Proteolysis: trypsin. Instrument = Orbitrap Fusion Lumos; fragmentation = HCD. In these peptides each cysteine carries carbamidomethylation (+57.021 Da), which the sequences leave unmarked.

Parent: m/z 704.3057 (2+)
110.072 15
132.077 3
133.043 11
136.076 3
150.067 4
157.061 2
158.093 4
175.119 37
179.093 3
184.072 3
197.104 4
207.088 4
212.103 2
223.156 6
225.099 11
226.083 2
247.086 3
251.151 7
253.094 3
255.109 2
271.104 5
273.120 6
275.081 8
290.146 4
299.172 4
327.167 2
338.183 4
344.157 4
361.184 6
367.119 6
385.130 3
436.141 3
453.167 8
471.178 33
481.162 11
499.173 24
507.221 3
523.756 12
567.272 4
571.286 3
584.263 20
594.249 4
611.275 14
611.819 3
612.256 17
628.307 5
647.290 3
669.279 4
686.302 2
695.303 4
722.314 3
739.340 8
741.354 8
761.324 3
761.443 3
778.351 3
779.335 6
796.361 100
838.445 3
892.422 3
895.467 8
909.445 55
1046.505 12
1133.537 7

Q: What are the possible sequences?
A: GGCSHLGQSYADR
Conf.: 0.99
Runners-up: nothing close

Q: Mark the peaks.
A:
110.07,immonium H
133.04,immonium C(cam)
136.08,immonium Y
158.09,y1-NH3+
175.12,y1+
197.10,int(SH-CO)
207.09,int(SH-H2O)
223.16,int(HL-CO)
225.10,int(SH)
247.09,a3+
251.15,int(HL)
273.12,y2-NH3+
275.08,b3+
290.15,y2+
299.17,int(LGQ)
338.18,int(SHL)
344.16,y3-NH3+
361.18,y3+
367.12,int(CSH-H2O)
385.13,int(CSH)
471.18,a5+
481.16,b5-H2O+
499.17,b5+
507.22,y4-NH3+
523.76,y9++
567.27,y10++
584.26,a6+
594.25,b6-H2O+
611.28,y5+
612.26,b6+
647.29,y11++
669.28,b7+
695.30,p-H2O++
722.31,y6-NH3+
739.34,y6+
778.35,y7-H2O+
779.34,b8-H2O+
796.36,y7+
892.42,y8-NH3+
909.45,y8+
1046.51,y9+
1133.54,y10+

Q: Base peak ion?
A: m/z 796.361 corresponds to y7+, i.e. the last 7 residues (GQSYADR), charge 1+.